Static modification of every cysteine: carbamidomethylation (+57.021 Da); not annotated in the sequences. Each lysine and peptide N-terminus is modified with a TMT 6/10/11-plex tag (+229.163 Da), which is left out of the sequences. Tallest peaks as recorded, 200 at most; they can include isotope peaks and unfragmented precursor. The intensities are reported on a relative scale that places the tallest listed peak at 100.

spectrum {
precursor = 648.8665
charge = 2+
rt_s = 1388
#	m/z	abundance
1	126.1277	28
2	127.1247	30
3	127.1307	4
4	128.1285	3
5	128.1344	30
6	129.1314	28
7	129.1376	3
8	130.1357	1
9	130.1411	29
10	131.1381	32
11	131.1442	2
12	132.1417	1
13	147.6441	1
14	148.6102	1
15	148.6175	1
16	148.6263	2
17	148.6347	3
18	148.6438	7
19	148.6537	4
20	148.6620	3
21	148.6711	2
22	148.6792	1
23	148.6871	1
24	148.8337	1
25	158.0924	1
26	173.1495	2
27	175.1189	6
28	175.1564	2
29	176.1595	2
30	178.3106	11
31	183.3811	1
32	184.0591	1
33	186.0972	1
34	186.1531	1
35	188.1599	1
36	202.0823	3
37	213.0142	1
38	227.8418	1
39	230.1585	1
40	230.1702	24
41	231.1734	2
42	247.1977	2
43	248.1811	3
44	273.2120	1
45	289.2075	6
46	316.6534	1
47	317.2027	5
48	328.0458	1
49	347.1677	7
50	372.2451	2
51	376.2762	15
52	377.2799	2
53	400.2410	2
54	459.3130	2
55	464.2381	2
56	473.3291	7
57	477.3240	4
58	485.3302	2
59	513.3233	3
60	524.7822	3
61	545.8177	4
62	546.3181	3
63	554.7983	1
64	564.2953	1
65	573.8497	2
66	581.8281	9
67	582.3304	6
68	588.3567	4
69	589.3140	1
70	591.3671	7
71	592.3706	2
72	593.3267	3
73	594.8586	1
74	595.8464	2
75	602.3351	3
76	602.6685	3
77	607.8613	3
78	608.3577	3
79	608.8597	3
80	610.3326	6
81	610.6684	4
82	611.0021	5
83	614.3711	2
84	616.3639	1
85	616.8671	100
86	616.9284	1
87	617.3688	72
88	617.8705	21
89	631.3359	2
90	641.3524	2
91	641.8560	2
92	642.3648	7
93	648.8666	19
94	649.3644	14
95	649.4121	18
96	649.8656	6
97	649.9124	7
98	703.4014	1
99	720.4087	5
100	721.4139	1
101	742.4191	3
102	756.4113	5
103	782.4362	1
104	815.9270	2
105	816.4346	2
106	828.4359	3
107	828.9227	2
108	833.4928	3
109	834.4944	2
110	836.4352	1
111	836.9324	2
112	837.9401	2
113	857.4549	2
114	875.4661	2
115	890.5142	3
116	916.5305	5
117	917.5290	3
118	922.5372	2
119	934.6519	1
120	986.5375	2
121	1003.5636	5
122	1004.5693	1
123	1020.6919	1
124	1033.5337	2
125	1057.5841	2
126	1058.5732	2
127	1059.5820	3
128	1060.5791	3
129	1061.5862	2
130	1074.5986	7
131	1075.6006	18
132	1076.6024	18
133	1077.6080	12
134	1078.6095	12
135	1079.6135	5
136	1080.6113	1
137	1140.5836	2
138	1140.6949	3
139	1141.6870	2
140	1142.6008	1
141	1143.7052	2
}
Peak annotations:
126.1277  tag reporter
127.1247  tag reporter
127.1307  tag reporter
128.1285  tag reporter
128.1344  tag reporter
129.1314  tag reporter
129.1376  tag reporter
130.1357  tag reporter
130.1411  tag reporter
131.1381  tag reporter
131.1442  tag reporter
132.1417  tag reporter 13C
230.1702  whole tag
231.1734  whole tag 13C
289.2075  a1
317.2027  b1
376.2762  y1
377.2799  y1 13C
400.2410  b2-CH4SO
459.3130  y2-H2O
464.2381  b2
477.3240  y2
513.3233  b3-CH4SO
591.3671  y3
592.3706  y3 13C
616.8671  p-CH4SO^2
617.3688  p-CH4SO^2 13C
617.8705  p-CH4SO^2 13C2
642.3648  b4-CH4SO
648.8666  p^2
649.3644  p^2 13C
649.8656  p^2 13C2
720.4087  y4
721.4139  y4 13C
756.4113  b5-CH4SO
833.4928  y5
834.4944  y5 13C
857.4549  b6-CH4SO
916.5305  y6-CH4SO
917.5290  y6-CH4SO 13C
Top hit: SM[+15.9949]LENTK - highly likely
PTMs: oxidation on M2 | Elemental formula: C49[13C]8H99N11[15N]2O18S | Calculated monoisotopic mass: 1295.7161 Da | Precursor mass error: +1.8 ppm | Bond coverage: 6 of 6 | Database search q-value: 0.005 | Observed mass: 1295.718 Da

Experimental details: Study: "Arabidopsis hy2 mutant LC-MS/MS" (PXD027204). The biological source of the sample is Arabidopsis thaliana. Sample details: strain: Col-4; material: seedlings; genotype: wild type; medium: half-strength Murashige and Skoog, 1% sucrose, agar; fraction: 5. The proteins were cleaved with trypsin. Instrument: Orbitrap Fusion Lumos, HCD.